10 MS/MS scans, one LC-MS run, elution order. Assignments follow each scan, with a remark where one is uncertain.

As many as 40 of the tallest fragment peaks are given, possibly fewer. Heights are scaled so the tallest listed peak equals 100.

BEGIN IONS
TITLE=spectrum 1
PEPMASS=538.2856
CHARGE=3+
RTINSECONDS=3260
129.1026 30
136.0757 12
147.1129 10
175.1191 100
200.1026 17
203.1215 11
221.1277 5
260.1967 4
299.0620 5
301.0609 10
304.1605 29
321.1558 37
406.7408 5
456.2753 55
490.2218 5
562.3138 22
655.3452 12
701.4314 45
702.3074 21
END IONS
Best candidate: GRIVLTRDPDGEER, probability 90%
Chemical formula: C66H113N23O24
Explained intensity: 56%
Bonds covered: 4 of 13
Annotated peaks:
175.1191 → y1
304.1605 → y2
456.2753 → b8²⁺
490.2218 → y4
562.3138 → b10²⁺
655.3452 → b12²⁺
702.3074 → y6

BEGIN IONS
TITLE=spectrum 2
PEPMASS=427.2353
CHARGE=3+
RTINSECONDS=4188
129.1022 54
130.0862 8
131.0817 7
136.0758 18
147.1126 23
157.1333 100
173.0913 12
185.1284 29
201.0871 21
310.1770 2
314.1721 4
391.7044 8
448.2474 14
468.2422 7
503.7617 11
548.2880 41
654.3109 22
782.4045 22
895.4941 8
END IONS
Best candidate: ALAEIKADGTYK, probability 99%
Chemical formula: C57H94N14O19
Explained intensity: 98%
Bonds covered: 7 of 11
Annotated peaks:
129.1022 → y1-H2O
130.0862 → y1-NH3
136.0758 → Y immonium
147.1126 → y1
157.1333 → a2
173.0913 → int(AE-CO)
185.1284 → b2
201.0871 → int(AE)
310.1770 → y2
314.1721 → int(LAE)
391.7044 → y7²⁺
448.2474 → y8²⁺
468.2422 → y4
503.7617 → y9-H2O²⁺
548.2880 → y10²⁺
654.3109 → y6
782.4045 → y7
895.4941 → y8

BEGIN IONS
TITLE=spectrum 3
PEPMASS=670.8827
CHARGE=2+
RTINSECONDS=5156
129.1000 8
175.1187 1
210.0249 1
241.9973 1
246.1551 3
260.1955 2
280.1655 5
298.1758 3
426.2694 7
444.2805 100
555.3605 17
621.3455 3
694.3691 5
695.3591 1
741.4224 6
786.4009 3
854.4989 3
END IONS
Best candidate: VSGDKLADPVLAR, probability 99%
Chemical formula: C58H101N17O19
Explained intensity: 21%
Bonds covered: 6 of 12
Annotated peaks:
175.1187 → y1
246.1551 → y2
555.3605 → y5
621.3455 → y12²⁺
741.4224 → y7
786.4009 → b8
854.4989 → y8

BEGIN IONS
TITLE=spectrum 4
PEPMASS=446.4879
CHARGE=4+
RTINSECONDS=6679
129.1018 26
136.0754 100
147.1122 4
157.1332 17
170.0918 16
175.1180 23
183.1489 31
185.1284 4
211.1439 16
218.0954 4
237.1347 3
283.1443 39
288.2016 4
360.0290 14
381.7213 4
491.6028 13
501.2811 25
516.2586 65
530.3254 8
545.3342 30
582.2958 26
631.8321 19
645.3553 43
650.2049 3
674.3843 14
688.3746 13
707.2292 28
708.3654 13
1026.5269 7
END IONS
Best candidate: FYPLVHNTHESGILR, probability 99%
Chemical formula: C82H123N23O22
Explained intensity: 55%
Bonds covered: 9 of 14
Annotated peaks:
136.0754 → Y immonium
175.1180 → y1
183.1489 → int(PL-CO)
211.1439 → int(PL)
237.1347 → int(VH)
283.1443 → a2
288.2016 → y2
491.6028 → y13³⁺
545.3342 → y5
582.2958 → y10²⁺
631.8321 → y11²⁺
674.3843 → y6
688.3746 → y12²⁺
1026.5269 → y9

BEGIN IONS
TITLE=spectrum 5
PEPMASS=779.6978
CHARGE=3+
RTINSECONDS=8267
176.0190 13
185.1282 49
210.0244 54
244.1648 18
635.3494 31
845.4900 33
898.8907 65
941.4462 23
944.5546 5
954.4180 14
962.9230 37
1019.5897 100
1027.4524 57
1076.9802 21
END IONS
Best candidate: LAVEQGC(cam)EEGFRVVMNC(cam)NPK, probability 90%
Chemical formula: C97H157N29O32S3
Explained intensity: 50%
Bonds covered: 5 of 19
Annotated peaks:
185.1282 → b2
244.1648 → y2
898.8907 → y15²⁺
954.4180 → y16-NH3²⁺
962.9230 → y16²⁺
1027.4524 → y17²⁺
1076.9802 → y18²⁺

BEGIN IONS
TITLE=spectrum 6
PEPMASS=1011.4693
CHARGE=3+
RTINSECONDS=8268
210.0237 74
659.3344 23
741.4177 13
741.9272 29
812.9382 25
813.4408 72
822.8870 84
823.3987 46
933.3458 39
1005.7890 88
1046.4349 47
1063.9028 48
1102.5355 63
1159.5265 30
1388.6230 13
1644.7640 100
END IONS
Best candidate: HGNSMQDYILTQPDDSKGNVNNGSVWR, probability 60% / something unlisted, probability 40%
Annotated peaks:
659.3344 → y12²⁺
822.8870 → y15²⁺
933.3458 → b8
1005.7890 → parent-NH3³⁺
1046.4349 → b9
1102.5355 → y10
1159.5265 → b10
1388.6230 → b12
1644.7640 → y15

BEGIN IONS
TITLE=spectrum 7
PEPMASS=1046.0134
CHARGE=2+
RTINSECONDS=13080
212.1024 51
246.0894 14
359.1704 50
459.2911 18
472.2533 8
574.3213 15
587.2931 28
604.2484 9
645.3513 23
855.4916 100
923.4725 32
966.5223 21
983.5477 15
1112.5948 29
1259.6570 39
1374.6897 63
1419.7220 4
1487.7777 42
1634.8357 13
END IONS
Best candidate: MNPNFLDFEQPIADLQAK, probability 99%
Chemical formula: C94H143N23O29S
Explained intensity: 94%
Bonds covered: 11 of 17
Annotated peaks:
212.1024 → int(NP)
246.0894 → b2
359.1704 → int(PNF)
459.2911 → y4
472.2533 → int(PNFL)
574.3213 → y5
604.2484 → b5
645.3513 → y6
855.4916 → y8
923.4725 → y16²⁺
966.5223 → y9-NH3
983.5477 → y9
1112.5948 → y10
1259.6570 → y11
1374.6897 → y12
1487.7777 → y13
1634.8357 → y14

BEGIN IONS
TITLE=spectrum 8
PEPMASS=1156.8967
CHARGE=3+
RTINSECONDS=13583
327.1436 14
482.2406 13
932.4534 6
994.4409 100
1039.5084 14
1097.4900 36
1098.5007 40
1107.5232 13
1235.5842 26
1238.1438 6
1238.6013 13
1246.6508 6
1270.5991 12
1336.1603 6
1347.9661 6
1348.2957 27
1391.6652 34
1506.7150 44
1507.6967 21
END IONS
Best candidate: GTWLNNIISKHPDTTNAVDGVQLPNWDGFMK, probability 60% / something unlisted, probability 40%
Annotated peaks:
327.1436 → b3-H2O
482.2406 → y4
932.4534 → b17²⁺
994.4409 → y8
1039.5084 → b19²⁺
1107.5232 → y9
1235.5842 → y10
1238.1438 → b23²⁺
1246.6508 → b11-H2O
1270.5991 → y23-NH3²⁺
1391.6652 → y12
1506.7150 → y13

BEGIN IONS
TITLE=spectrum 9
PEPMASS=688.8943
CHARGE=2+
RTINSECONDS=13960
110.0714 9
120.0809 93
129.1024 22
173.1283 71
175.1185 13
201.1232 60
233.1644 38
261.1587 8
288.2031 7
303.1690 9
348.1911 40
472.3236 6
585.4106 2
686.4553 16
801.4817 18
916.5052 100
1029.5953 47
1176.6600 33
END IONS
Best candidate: SLFIDDTLAILR, probability 99%
Chemical formula: C63H105N15O19
Explained intensity: 93%
Bonds covered: 9 of 11
Annotated peaks:
120.0809 → F immonium
173.1283 → a2
175.1185 → y1
201.1232 → b2
233.1644 → int(LF-CO)
261.1587 → int(LF)
288.2031 → y2
348.1911 → b3
472.3236 → y4
585.4106 → y5
686.4553 → y6
801.4817 → y7
916.5052 → y8
1029.5953 → y9
1176.6600 → y10

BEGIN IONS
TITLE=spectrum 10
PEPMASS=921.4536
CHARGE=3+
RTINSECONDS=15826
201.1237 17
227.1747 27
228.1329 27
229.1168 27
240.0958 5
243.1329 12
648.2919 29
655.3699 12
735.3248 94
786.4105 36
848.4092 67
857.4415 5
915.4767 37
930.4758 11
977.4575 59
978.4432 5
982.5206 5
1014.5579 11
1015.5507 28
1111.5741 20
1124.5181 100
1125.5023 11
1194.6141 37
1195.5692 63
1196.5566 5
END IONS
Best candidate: ILEIEGLNDLTVEQAFELSDASAER, probability 90%
Chemical formula: C119H192N30O45
Explained intensity: 68%
Bonds covered: 7 of 24
Annotated peaks:
201.1237 → int(TV)
227.1747 → b2
228.1329 → int(LN)
229.1168 → int(DL)
243.1329 → int(LE)
648.2919 → y6
655.3699 → b6
735.3248 → y7
848.4092 → y8
977.4575 → y9
1124.5181 → y10
1194.6141 → b11-NH3

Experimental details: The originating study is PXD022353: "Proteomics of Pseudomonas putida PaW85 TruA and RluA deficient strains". Taxonomy: Pseudomonas putida KT2440. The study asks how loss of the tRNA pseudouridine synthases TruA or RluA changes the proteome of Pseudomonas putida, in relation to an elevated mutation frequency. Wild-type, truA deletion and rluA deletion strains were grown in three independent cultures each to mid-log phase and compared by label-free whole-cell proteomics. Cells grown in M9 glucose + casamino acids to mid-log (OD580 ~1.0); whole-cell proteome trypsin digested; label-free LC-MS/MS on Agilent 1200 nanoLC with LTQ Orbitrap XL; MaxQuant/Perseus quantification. Recorded for this sample: strain: PaW85 (KT2440 isogenic); material: whole cells; genotype: wild type; medium: M9 glucose + casamino acids; time: mid-log phase. The peptides result from digestion with trypsin. Run on LTQ Orbitrap XL.